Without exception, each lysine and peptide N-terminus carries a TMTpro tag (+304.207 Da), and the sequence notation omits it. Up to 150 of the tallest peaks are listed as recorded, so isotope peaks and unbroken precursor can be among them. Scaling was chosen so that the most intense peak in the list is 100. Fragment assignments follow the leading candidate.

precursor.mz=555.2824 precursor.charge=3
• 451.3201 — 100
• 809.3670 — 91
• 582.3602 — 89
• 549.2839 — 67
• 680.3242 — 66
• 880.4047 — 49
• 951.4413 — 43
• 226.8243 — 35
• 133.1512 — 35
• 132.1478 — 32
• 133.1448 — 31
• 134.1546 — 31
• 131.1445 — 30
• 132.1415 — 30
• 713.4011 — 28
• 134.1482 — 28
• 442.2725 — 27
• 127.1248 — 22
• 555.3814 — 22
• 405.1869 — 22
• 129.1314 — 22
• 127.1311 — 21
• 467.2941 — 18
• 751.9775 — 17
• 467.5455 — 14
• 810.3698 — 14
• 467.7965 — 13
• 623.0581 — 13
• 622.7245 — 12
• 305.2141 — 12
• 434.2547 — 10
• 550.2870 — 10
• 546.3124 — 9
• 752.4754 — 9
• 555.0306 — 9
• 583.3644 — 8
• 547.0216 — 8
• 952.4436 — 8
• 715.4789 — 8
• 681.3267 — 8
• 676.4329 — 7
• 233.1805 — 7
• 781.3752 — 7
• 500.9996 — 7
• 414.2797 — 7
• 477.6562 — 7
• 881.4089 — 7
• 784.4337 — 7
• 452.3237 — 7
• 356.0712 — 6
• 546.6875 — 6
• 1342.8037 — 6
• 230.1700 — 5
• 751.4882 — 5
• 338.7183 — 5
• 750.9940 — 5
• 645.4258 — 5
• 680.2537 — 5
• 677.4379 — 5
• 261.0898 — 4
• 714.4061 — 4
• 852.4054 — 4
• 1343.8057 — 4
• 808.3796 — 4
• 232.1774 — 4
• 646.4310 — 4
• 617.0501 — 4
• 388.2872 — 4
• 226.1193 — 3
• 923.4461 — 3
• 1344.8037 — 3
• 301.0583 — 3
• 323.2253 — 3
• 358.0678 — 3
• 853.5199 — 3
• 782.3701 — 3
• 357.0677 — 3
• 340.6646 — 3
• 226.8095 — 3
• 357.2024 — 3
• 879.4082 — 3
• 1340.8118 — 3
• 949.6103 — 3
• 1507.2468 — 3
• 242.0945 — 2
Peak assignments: y1 (451.3201), y2 (582.3602), y3 (713.4011), y3++ (357.2024), y4 (784.4337), b1 (434.2547), b2 (549.2839), b3 (680.3242), b4 (809.3670), b5 (880.4047), b6 (951.4413), a4 (781.3752), a5 (852.4054), a6 (923.4461), internal-MQ[Deamidated] (261.0898), tag ion (305.2141), tag reporter (127.1248), tag reporter (127.1311), tag reporter (129.1314), tag reporter (131.1445), tag reporter (132.1415), tag reporter (132.1478), tag reporter (133.1448), tag reporter (133.1512), tag reporter (134.1482), tag reporter (134.1546), y1 13C (452.3237), b2 13C (550.2870), y2 13C (583.3644), b3 13C (681.3267), y3 13C (714.4061), b4 13C (810.3698), b5 13C (881.4089), b6 13C (952.4436)
Shortlist: {"EDMQ[Deamidated]AAMMK": 0.99}
Intensity explained: 70%
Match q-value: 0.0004
Source protein: Peptidyl-prolyl cis-trans isomerase (fkpA, Q6MK44)
Location: 74-82
Protein's organism: Bdellovibrio bacteriovorus
Observed mass: 1662.825 Da

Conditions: Digestion was done with trypsin. The measurements were made on Orbitrap Fusion Lumos.